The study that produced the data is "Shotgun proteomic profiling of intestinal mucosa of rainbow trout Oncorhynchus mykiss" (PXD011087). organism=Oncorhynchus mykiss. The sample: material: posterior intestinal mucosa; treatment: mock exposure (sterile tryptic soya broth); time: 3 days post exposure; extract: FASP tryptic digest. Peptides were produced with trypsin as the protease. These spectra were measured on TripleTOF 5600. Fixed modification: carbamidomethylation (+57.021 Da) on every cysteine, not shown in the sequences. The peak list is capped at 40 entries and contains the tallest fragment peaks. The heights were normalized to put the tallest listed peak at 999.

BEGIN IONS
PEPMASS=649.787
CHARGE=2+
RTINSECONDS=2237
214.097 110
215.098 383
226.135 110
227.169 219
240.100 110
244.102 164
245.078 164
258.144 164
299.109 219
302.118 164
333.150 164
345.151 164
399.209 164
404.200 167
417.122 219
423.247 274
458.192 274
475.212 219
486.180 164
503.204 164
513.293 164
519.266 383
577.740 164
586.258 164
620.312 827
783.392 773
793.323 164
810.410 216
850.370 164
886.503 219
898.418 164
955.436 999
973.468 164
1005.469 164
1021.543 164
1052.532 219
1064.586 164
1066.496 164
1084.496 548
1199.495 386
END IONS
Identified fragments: 519.266 [y4], 620.312 [y5], 783.392 [y6], 898.418 [y7], 955.436 [y8], 1199.495 [y10]
Best hit: VDEGDYTCIAR
Match confidence: near certain, 99%
Mods: only the fixed ones; Calculated monoisotopic mass: 1297.5609 Da; Share of listed intensity explained: 35%; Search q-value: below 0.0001; Residues the ladder does not order: D2-E3, C8-R11